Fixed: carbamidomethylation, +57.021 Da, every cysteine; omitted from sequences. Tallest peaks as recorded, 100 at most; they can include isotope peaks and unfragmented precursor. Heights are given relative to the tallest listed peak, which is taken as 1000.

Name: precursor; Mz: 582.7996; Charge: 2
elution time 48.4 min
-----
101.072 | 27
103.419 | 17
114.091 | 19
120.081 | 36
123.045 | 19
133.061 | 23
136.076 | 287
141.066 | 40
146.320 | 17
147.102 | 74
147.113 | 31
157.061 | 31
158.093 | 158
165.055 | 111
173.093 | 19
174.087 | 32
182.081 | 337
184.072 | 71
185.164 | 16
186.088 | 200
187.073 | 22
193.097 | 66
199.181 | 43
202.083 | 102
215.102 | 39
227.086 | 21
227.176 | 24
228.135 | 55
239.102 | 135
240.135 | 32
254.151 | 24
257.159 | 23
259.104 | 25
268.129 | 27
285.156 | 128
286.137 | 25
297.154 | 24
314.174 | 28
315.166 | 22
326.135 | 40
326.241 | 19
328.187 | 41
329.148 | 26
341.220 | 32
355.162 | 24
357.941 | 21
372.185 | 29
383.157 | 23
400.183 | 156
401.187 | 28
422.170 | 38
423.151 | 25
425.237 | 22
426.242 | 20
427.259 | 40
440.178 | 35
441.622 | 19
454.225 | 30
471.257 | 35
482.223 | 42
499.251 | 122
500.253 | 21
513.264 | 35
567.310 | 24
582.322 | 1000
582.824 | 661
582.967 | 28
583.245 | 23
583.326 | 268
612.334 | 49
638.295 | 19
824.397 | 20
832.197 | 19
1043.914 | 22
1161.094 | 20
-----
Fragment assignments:
m/z 182.081: y1
m/z 136.076: Y immonium
m/z 186.088: b2
m/z 158.093: a2
m/z 400.183: b4
m/z 239.102: y2
m/z 285.156: b3
m/z 499.251: b5
m/z 202.083: int NS
m/z 184.072: int NS-H2O
m/z 228.135: int IN
m/z 612.334: b6
m/z 199.181: int II-CO
m/z 482.223: b5-NH3
m/z 328.187: int DVI
m/z 427.259: int VDVI
m/z 326.135: y3
m/z 215.102: int VD
m/z 422.170: y4-H2O
m/z 440.178: y4
m/z 471.257: a5
m/z 341.220: int IIN
m/z 174.087: int NS-CO
m/z 372.185: a4
m/z 314.174: int VDV
m/z 401.187: b4 M+1
m/z 268.129: b3-NH3
m/z 423.151: y4-NH3
m/z 259.104: int NSG
m/z 297.154: int INS-H2O
m/z 227.176: int II
m/z 257.159: a3
m/z 383.157: b4-NH3
m/z 315.166: int INS
m/z 500.253: b5 M+1
Peptide: NAVDVIINSGY
Estimated probability: 99%
Lower-ranked matches: none close
Modifications: none; Elemental formula: C51H81N13O18; Precursor error: +2.1 ppm; Explained intensity: 46%; Cleavages seen: 9 of 10; Neutral mass: 1163.585 Da; Termini: one end was not made by the enzyme; Order not shown by the fragments: N1-A2

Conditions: The digesting enzyme was trypsin. Acquisition: HCD on Q Exactive HF.